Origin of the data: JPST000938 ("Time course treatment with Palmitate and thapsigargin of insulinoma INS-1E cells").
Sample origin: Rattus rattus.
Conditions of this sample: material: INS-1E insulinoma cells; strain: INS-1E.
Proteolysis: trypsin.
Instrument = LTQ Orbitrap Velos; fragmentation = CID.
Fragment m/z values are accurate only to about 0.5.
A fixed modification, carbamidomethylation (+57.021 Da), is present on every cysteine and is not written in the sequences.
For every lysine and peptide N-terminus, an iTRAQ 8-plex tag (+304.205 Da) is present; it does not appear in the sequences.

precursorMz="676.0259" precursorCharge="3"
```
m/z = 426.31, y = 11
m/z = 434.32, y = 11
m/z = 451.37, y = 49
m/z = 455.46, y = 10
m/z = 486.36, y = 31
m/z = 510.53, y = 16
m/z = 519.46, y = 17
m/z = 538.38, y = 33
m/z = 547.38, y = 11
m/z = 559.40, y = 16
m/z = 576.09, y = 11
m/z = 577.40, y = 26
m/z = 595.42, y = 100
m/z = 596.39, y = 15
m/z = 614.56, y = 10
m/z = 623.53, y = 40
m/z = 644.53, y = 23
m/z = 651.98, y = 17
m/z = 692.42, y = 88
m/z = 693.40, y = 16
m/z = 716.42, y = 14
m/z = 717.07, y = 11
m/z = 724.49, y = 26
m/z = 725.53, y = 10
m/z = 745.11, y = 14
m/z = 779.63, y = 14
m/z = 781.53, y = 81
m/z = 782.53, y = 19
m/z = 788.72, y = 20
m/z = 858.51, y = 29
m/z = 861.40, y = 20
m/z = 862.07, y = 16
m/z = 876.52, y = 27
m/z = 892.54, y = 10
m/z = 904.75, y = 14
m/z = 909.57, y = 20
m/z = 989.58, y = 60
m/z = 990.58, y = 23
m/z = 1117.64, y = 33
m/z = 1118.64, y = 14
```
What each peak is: y1 = 451.37, y2 = 538.38, y3 = 595.42, y4 = 724.49, y5 = 781.53, y6 = 909.57, y6++ = 455.46, y7++ = 519.46, y8++ = 576.09, b4 = 577.40, b5 = 692.42, b7 = 876.52, b8 = 989.58, b9 = 1117.64, b10++ = 623.53, b11++ = 651.98, b13++ = 745.11, b14++ = 788.72, y1-NH3 = 434.32, y6-NH3 = 892.54, y7-H2O++ = 510.53, b7-H2O = 858.51, b8-H2O++ = 486.36, b10-H2O++ = 614.56, b14-H2O++ = 779.63, b4-H2O or b9++ = 559.40, b12++ or y11-H2O++ = 716.42, y3 isotope = 596.39, b5 isotope = 693.40, y5 isotope = 782.53, b8 isotope = 990.58, b9 isotope = 1118.64
Top hit: SGGADPSLQQGEGSK 0.99
Molecular formula: C70[13C]14H140N24[15N]2O31 | Error: -1.5 ppm | Share of listed intensity explained: 89% | Cleavages seen: 10 of 14 | Measured neutral mass: 2025.056 Da